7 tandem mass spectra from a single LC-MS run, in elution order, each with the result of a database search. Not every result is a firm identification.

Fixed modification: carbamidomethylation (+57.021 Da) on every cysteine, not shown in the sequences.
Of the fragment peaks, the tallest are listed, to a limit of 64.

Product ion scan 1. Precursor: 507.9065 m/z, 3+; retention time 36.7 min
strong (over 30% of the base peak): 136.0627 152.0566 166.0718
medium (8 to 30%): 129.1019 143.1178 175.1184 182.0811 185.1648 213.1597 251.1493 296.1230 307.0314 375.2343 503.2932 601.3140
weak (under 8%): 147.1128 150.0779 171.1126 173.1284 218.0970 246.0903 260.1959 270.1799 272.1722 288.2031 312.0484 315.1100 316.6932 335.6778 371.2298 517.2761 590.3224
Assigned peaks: y1+ 175.1184, y2+ 288.2031, y3+ 375.2343, y4+ 503.2932, y5+ 590.3224, b2+ 171.1126, a2+ 143.1178
Putative peptide: GILHTDS[+79.9663]QSQSLR
Certainty: leaning
Also possible: GILHT[+79.9663]DSQSQSLR (doubtful)

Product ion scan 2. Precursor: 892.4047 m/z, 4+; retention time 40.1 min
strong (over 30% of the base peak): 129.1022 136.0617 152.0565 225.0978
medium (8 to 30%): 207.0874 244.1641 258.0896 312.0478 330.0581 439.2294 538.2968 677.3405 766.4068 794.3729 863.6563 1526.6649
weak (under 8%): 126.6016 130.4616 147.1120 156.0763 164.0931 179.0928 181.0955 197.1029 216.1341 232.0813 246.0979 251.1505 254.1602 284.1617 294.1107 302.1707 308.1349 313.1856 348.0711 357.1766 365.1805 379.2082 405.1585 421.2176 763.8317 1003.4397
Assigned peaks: y1+ 147.1120, y2+ 244.1641, b2+ 225.0978, b4+ 439.2294, b5+ 538.2968, b7+ 766.4068, b12++ 677.3405, y1-H2O+ 129.1022, y3-H3PO4+ 313.1856, b2-H2O+ 207.0874, b3-H2O+ 308.1349, b4-H2O+ 421.2176, a2+ 197.1029, int STI-H2O 284.1617, int STI 302.1707, int SPTA 357.1766, int PCF 405.1585
Putative peptide: HSTIVLDTNDKESPTASKPCFPENESSPSS[+79.9663]PK
Certainty: tentative
Also possible: HSTIVLDTNDKESPTASKPCFPENESS[+79.9663]PSSPK (doubtful); HSTIVLDTNDKESPTASKPCFPENES[+79.9663]SPSSPK (doubtful); HSTIVLDTNDKESPTASKPCFPENESSPS[+79.9663]SPK (doubtful)

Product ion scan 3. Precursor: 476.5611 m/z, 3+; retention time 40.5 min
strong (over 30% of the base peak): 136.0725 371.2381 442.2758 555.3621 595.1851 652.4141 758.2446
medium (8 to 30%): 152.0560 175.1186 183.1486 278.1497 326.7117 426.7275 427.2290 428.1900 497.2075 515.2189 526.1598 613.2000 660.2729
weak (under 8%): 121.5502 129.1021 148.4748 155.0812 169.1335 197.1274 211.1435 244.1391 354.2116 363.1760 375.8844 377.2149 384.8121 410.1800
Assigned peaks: y1+ 175.1186, y3+ 371.2381, y4+ 442.2758, y5+ 555.3621, y6+ 652.4141, y6++ 326.7117, b2+ 244.1391, b4+ 526.1598, b5+ 613.2000, y3-NH3+ 354.2116, b4-H3PO4+ 428.1900, b5-H3PO4+ 515.2189, b5-H2O+ 595.1851, b6-H2O+ 758.2446, int PV-CO 169.1335, int PL-CO 183.1486, int PV 197.1274, int PL 211.1435
Putative peptide: RSS[+79.9663]DSYPLAPVR
Certainty: leaning
Also possible: RS[+79.9663]SDSYPLAPVR (doubtful)

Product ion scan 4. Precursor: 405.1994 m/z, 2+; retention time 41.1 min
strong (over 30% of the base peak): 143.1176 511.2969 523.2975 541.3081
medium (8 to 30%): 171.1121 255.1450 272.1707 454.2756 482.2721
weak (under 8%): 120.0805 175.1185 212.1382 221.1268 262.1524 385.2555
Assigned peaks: y1+ 175.1185, y2+ 272.1707, y3+ 385.2555, b2+ 171.1121, y2-NH3+ 255.1450, y4-H3PO4+ 454.2756, y5-H3PO4+ 541.3081, a2+ 143.1176
Putative peptide: GISS[+79.9663]LPR
Certainty: fairly confident
Also possible: GIS[+79.9663]SLPR (doubtful)
Mods: phosphorylation on S4; Calculated monoisotopic mass: 808.3844 Da; Share of listed intensity explained: 69%; Backbone bonds with an ion: 4 of 6

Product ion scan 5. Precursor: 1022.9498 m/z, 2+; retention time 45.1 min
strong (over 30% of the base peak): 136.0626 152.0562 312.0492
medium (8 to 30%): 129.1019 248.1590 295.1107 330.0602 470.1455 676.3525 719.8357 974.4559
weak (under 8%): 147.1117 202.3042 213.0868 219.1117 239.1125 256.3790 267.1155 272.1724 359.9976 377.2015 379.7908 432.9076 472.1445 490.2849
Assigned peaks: y1+ 147.1117, y2+ 248.1590, y3+ 377.2015, y4+ 490.2849, y6+ 676.3525, b2+ 295.1107, y1-H2O+ 129.1019, y13-H3PO4++ 719.8357, a2+ 267.1155
Putative peptide: YMLTHQELAS[+79.9663]DGEIETK
Certainty: leaning
Also possible: YMLT[+79.9663]HQELASDGEIETK (doubtful)

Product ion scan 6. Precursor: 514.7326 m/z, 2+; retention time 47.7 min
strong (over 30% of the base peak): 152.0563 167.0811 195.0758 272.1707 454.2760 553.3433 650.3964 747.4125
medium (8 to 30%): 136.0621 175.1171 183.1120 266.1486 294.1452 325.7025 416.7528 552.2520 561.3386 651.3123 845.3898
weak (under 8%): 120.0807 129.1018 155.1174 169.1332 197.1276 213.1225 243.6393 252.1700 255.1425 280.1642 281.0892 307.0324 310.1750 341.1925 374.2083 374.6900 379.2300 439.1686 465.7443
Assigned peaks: y1+ 175.1171, y2+ 272.1707, y3+ 439.1686, y4+ 552.2520, y6++ 374.6900, b2+ 281.0892, y2-NH3+ 255.1425, y3-H3PO4+ 341.1925, y4-H3PO4+ 454.2760, y5-H3PO4+ 553.3433, y6-H3PO4+ 650.3964, y6-H3PO4++ 325.7025, b2-H3PO4+ 183.1120, b3-H3PO4+ 280.1642, b4-H3PO4+ 379.2300, parent-H3PO4++ 465.7443, int PV-CO 169.1332, int PV 197.1276
Putative peptide: LS[+79.9663]PVIS[+79.9663]PR
Certainty: confident
Also possible: n/a
Mods: phosphorylation on S2 and phosphorylation on S6; Calculated monoisotopic mass: 1027.4505 Da; Share of listed intensity explained: 46%; Backbone bonds with an ion: 5 of 7; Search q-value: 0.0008

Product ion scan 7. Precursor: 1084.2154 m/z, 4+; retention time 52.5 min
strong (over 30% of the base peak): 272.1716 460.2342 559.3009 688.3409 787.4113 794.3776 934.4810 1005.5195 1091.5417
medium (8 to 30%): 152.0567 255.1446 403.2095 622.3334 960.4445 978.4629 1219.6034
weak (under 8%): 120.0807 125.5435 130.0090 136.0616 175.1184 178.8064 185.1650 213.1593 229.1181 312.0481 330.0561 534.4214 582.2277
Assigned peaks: y1+ 175.1184, y2+ 272.1716, y3+ 403.2095, y4+ 460.2342, y5+ 559.3009, y6+ 688.3409, y7+ 787.4113, y8+ 934.4810, y9+ 1005.5195, b2+ 213.1593, b6+ 622.3334, b8+ 794.3776, b10+ 978.4629, b11+ 1091.5417, b12+ 1219.6034, y2-NH3+ 255.1446, b10-H2O+ 960.4445, a2+ 185.1650, int VE 229.1181, imm(F) 120.0807
Putative peptide: VLSANHGDPSIQTSGSEQTS[+79.9663]PKSS[+79.9663]PTEGCNDAFVEVGMPR
Certainty: doubtful
Also possible: VLSANHGDPSIQTS[+79.9663]GSEQTSPKSS[+79.9663]PTEGCNDAFVEVGMPR (doubtful); VLSANHGDPSIQTSGSEQTS[+79.9663]PKS[+79.9663]SPTEGCNDAFVEVGMPR (doubtful); VLSANHGDPSIQTS[+79.9663]GSEQTS[+79.9663]PKSSPTEGCNDAFVEVGMPR (doubtful)

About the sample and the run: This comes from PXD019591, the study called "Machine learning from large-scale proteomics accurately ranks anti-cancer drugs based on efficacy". The sample is from Homo sapiens. Sample conditions: material: cancer cell line. The sample was digested using trypsin. MS instrument: Q Exactive Plus.